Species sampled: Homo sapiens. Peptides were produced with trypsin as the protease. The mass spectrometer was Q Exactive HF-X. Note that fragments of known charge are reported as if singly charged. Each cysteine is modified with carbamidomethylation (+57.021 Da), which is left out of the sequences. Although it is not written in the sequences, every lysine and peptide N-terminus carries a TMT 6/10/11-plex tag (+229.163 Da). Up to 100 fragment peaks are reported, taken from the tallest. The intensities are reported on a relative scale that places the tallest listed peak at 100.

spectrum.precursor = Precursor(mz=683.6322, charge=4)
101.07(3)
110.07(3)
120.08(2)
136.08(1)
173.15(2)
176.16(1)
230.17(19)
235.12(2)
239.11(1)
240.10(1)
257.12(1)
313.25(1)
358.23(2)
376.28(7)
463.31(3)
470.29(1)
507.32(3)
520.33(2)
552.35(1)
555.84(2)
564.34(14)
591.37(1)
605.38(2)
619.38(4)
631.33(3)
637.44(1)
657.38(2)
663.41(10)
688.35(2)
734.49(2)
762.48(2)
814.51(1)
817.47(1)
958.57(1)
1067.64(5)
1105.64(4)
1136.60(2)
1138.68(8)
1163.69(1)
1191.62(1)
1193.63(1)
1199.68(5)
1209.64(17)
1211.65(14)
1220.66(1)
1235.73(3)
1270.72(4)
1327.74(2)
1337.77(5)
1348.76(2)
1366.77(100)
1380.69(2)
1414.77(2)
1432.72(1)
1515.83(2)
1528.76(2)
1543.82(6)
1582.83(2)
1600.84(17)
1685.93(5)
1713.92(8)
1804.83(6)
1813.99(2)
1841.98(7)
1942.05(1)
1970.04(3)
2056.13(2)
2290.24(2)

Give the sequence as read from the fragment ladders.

The uncharged mass of the precursor at m/z 683.6322 (4+) is 2730.500 Da.

y fragments, read from the C-terminus, starting with one water and one proton (19.018):
y1 376.28: +357.26 = K(+229.16)
y2 507.32: +131.04 = M
y3 564.34: +57.02 = G
y4 663.41: +99.07 = V
y5 762.48: +99.07 = V
From the end of the y ladder to the whole peptide (MH+): 1969.03 = a gap, not read here

b ions: N-terminus first, starting mass one proton (1.007):
b? 358.23: +357.22 = possibly Q, or A + G, after taking off the terminal +229.16 (order not shown)
b? 631.33: +273.10 = possibly C(+57.02) + L/I, or S + W (order not shown)
b? 688.35: +57.02 = G
b? 1199.68: +511.33 = a gap, not read here
b? 1270.72: +71.04 = A
b? 1327.74: +57.02 = G
b? 1414.77: +87.03 = S
b? 1543.82: +129.05 = E
b? 1600.84: +57.02 = G
b? 1713.92: +113.08 = L/I
b? 1841.98: +128.06 = Q
b? 1970.04: +128.06 = Q

These steps get as far as {357.22}{273.10}G{511.33}AGSEGLQQVVGMK, leaving the gaps open. Leu and Ile weigh the same, so both are written L.

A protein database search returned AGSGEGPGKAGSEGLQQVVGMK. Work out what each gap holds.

[+229.1629]-AG accounts for the 357.22 gap (calc. 357.222).
SGE accounts for the 273.10 gap (calc. 273.096).
PGK[+229.1629] accounts for the 511.33 gap (calc. 511.332).
Whole peptide: calculated 2730.494 Da, measured 2730.500.

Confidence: near certain, 99%
Explained peaks:
ion	m/z
Q immonium	101.07
intact tag	230.17
b2	358.23
y1	376.28
y2	507.32
y3	564.34
b5	631.33
y4	663.41
b6	688.35
y5	762.48
b9	1199.68
b10	1270.72
b11	1327.74
b12	1414.77
a13	1515.83
b13	1543.82
b14-H2O	1582.83
b14	1600.84
a15	1685.93
b15	1713.92
a16	1813.99
b16	1841.98
a17	1942.05
b17	1970.04